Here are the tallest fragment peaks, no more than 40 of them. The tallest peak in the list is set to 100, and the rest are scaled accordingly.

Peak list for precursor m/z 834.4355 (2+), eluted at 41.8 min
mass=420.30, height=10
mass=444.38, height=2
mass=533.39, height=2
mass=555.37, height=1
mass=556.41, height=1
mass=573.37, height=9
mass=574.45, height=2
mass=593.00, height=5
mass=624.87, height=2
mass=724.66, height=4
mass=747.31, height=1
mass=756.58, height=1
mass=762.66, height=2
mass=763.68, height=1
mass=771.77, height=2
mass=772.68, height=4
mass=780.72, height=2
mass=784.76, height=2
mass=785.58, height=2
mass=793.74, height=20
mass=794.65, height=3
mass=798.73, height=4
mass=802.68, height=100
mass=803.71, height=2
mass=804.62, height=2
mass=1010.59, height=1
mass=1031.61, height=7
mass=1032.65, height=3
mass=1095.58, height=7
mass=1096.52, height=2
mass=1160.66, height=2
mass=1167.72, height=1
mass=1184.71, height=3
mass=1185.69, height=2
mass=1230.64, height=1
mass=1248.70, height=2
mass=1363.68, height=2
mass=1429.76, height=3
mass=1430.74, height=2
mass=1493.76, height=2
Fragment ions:
420.30  b1
573.37  y4
1095.58  b7
624.87  y10^2
574.45  y4 isotope
762.66  b4
1248.70  y10
533.39  b2
1096.52  b7 isotope
1493.76  b10
444.38  y3
1230.64  y10-H2O
Ranked matches:
* (+304.21)-DLTQM(+15.99)ADELRR | 90%
Modifications: an iTRAQ 8-plex tag on the N-terminus and oxidation on M5
Molecular formula: C61[13C]7H118N21[15N]O24S
Theoretical neutral mass: 1666.8615 Da
Mass error: -3.0 ppm
Bond coverage: 6 of 10

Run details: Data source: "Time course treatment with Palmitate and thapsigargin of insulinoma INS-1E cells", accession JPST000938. The sample was taken from Rattus rattus. Conditions of this sample: material: INS-1E insulinoma cells; strain: INS-1E. The digest was prepared with trypsin. Tandem mass spectra were obtained on LTQ Orbitrap Velos by means of CID fragmentation. MS2 resolution: low (0.5 m/z tolerance).